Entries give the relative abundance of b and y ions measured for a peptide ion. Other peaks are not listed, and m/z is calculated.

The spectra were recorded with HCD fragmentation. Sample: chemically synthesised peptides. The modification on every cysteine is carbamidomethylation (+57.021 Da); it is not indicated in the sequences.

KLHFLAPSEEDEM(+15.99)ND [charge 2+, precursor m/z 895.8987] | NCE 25
242.1863 75 = b2
248.0877 147 = y2
379.2452 175 = b3
395.1231 207 = y3
524.1657 68 = y4
526.3137 144 = b4
634.3195 81 = b11++
639.1926 29 = y5
639.3977 389 = b5
698.8408 183 = b12++
710.4348 999 = b6
768.2352 50 = y6
772.3585 489 = b13++
807.4875 28 = b7
829.3799 401 = b14++
897.2778 31 = y7
1023.5622 89 = b9
1081.3627 572 = y9
1152.6047 63 = b10
1267.6317 120 = b11
1396.6743 107 = b12

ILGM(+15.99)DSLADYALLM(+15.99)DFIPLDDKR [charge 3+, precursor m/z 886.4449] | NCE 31
175.1190 110 = y1
227.1754 171 = b2
284.1969 137 = b3
303.2139 353 = y2
372.2060 77 = y6++
418.2408 103 = y3
431.2323 25 = b4
533.2678 84 = y4
646.3519 58 = y5
689.8554 50 = y11++
743.4046 999 = y6
746.3974 49 = y12++
856.4887 118 = y7
932.4393 172 = b9
1003.5571 130 = y8
1118.5841 148 = y9
1166.5398 108 = b11
1265.6195 112 = y10
1279.6239 59 = b12

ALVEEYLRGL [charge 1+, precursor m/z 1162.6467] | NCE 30
185.1284 165 = b2
284.1969 238 = b3
345.2245 228 = y3
413.2395 247 = b4
458.3085 180 = y4
542.2820 594 = b5
621.3719 870 = y5
705.3454 563 = b6
750.4145 953 = y6
818.4294 152 = b7
974.5306 999 = b8
978.5255 80 = y8
1031.5520 119 = b9

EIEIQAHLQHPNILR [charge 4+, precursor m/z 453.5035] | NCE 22
175.1190 21 = y1
243.1339 91 = b2
306.6950 231 = y5++
375.2245 24 = y6++
376.5526 44 = y9+++
400.2316 130 = y10+++
401.2871 29 = y3
439.2538 45 = y7++
442.9178 384 = y11+++
480.6125 676 = y12+++
495.7958 49 = y8++
523.6267 999 = y13+++
564.3253 120 = y9++
599.8438 139 = y10++
612.3828 76 = y5
663.8731 74 = y11++

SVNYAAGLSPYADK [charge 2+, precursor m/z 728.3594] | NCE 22
147.1128 51 = y1
187.1077 195 = b2
262.1397 97 = y2
301.1506 474 = b3
333.1768 82 = y3
464.2140 323 = b4
496.2402 16 = y4
496.7560 5 = y10++
535.2511 313 = b5
578.2877 66 = y11++
593.2930 393 = y5
606.2882 218 = b6
635.3091 325 = y12++
663.3097 84 = b7
680.3250 731 = y6
684.8433 7 = y13++
776.3937 148 = b8
793.4091 179 = y7
850.4305 999 = y8
863.4258 101 = b9
921.4677 939 = y9
960.4785 5 = b10
992.5048 695 = y10
1123.5419 21 = b11
1155.5681 187 = y11
1194.5790 21 = b12
1269.6110 158 = y12
1309.6060 17 = b13

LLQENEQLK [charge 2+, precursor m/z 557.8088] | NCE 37
147.1128 706 = y1
227.1754 691 = b2
260.1969 659 = y2
316.1741 24 = y5++
355.2340 124 = b3
388.2554 502 = y3
444.7247 43 = y7++
517.2980 390 = y4
598.3195 7 = b5
631.3409 817 = y5
727.3621 22 = b6
760.3835 999 = y6
855.4207 26 = b7
888.4421 844 = y7
1001.5262 252 = y8

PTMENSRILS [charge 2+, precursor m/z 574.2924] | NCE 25
106.0499 38 = y1
199.1077 435 = b2
219.1339 77 = y2
330.1482 67 = b3
332.2180 14 = y3
408.6871 140 = b7++
459.1908 126 = b4
465.2291 531 = b8++
475.2422 38 = y8++
488.3191 23 = y4
521.7711 999 = b9++
525.7661 35 = y9++
573.2337 40 = b5
575.3511 109 = y5
689.3940 273 = y6
816.3669 64 = b7
818.4366 418 = y7
929.4509 146 = b8
949.4772 965 = y8
1042.5350 36 = b9
1050.5248 562 = y9

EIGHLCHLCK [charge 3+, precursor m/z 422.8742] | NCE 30
147.1128 532 = y1
243.1339 56 = b2
279.1469 176 = y4++
307.1435 731 = y2
359.1622 154 = y5++
415.7042 441 = y6++
420.2275 519 = y3
484.2337 371 = y7++
512.7444 999 = y8++
557.2864 337 = y4
560.7549 132 = b9++
569.2864 165 = y9++
717.3171 337 = y5
830.4011 443 = y6

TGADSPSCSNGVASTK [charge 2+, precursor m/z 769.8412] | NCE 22
147.1128 74 = y1
159.0764 111 = b2
230.1135 103 = b3
335.1925 220 = y3
345.1405 321 = b4
406.2296 216 = y4
432.1725 526 = b5
554.2586 207 = y11++
597.7746 168 = y12++
690.8066 204 = y14++
923.4251 159 = y9
1107.5099 999 = y11
1194.5419 291 = y12
1204.4899 155 = b13
1309.5688 122 = y13

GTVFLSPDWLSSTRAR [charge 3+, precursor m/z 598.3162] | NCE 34
159.0764 76 = b2
175.1190 78 = y1
246.1561 22 = y2
258.1448 66 = b3
339.1881 10 = y6++
395.7301 17 = y7++
402.2572 4 = y3
405.2133 34 = b4
488.7698 659 = y8++
503.3049 9 = y4
518.2973 7 = b5
546.2833 50 = y9++
590.3369 16 = y5
594.8096 554 = y10++
605.3293 4 = b6
638.3256 999 = y11++
677.3689 71 = y6
694.8677 887 = y12++
702.3821 6 = b7
768.4019 956 = y13++
790.4530 30 = y7
809.9149 5 = b15++
817.9361 149 = y14++
976.5323 23 = y8
1091.5592 14 = y9
1188.6119 17 = y10
1275.6440 6 = y11
1290.6365 5 = b12